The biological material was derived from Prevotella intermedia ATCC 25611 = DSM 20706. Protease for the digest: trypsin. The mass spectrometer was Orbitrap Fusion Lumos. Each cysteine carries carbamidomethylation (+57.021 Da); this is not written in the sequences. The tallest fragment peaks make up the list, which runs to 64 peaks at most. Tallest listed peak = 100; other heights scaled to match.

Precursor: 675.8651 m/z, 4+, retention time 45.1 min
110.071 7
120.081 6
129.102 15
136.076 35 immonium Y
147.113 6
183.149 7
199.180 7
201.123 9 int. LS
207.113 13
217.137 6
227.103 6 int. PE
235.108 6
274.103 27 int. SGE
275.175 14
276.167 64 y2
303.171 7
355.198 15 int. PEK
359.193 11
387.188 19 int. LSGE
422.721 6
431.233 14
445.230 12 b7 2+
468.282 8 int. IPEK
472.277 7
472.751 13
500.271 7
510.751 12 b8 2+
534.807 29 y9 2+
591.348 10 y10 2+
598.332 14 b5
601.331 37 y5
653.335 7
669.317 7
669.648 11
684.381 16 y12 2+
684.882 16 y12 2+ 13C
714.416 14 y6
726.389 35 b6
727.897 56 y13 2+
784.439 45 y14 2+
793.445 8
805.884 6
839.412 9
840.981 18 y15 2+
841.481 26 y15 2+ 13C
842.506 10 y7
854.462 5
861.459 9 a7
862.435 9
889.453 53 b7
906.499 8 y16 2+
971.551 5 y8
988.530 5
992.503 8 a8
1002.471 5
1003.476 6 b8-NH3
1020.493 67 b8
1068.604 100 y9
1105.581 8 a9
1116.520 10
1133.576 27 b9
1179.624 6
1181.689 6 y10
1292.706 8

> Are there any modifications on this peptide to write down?
No, none.

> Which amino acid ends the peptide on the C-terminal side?
That is arginine (R).

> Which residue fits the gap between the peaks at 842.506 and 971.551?
The peaks are 129.045 apart, matching glutamate (E) with residue mass 129.043.

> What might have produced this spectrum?
INRVDQYMILSGEIPEKLPLDTR
Probability correct: 99%

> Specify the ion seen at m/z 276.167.
The peak at m/z 276.167 belongs to y2, i.e. the last 2 residues (TR), charge 1+.